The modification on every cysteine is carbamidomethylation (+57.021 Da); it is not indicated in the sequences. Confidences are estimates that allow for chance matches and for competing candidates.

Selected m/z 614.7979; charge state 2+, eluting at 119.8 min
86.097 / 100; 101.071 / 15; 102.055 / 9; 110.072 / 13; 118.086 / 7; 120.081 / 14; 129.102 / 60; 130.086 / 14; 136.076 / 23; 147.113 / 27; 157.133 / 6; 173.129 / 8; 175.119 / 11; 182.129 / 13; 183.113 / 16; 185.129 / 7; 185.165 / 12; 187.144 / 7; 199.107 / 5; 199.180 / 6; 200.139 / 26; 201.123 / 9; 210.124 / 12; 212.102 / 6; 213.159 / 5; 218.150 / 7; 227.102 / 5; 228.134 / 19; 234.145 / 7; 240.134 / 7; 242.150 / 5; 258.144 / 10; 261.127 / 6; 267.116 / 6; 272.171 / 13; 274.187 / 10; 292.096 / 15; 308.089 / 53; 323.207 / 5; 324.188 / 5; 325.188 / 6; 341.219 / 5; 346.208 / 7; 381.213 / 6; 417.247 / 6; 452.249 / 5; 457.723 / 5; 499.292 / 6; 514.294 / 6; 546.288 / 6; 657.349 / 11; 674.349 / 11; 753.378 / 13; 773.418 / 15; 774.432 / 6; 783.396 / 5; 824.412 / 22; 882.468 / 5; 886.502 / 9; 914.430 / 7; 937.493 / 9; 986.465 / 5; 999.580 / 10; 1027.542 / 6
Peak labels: 147.113 (y1 +K), 234.145 (y2 +S), 381.213 (y3 +F), 452.249 (y4 +A), 753.378 (y7 +AET), 824.412 (y8 +A), 937.493 (y9 +L), 292.096 (b3 +SGM[Oxidation]), 129.102 (y1-H2O), 130.086 (y1-NH3), 86.097 (imm L/I), 102.055 (imm E), 120.081 (imm F)
What it could be:
- SGM[Oxidation]LAAETAFSK: almost certain, 99%
Mods: oxidation on M3; Calculated monoisotopic mass: 1227.5805 Da; Cleavages seen: 7 of 11; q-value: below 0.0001; Protein: Electron transfer flavoprotein-ubiquinone oxidoreductase (etfdh, Q66I16); Organism: Danio rerio; Neutral mass: 1227.581 Da; Residues the ladder does not order: S1-M3, A6-T8
Probably mixed in: QVILVQEAAQK, charge 2, m/z 613.86; its peaks: 228.134 (b2), 341.219 (b3), 346.208 (y3), 417.247 (y4), 546.288 (y5), 674.349 (y6), 773.418 (y7), 886.502 (y8), 999.580 (y9)

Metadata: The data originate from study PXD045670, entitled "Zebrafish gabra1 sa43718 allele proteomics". Source species: Danio rerio. The sample: material: whole brain homogenate. The sample was digested using trypsin. Instrument = Q Exactive.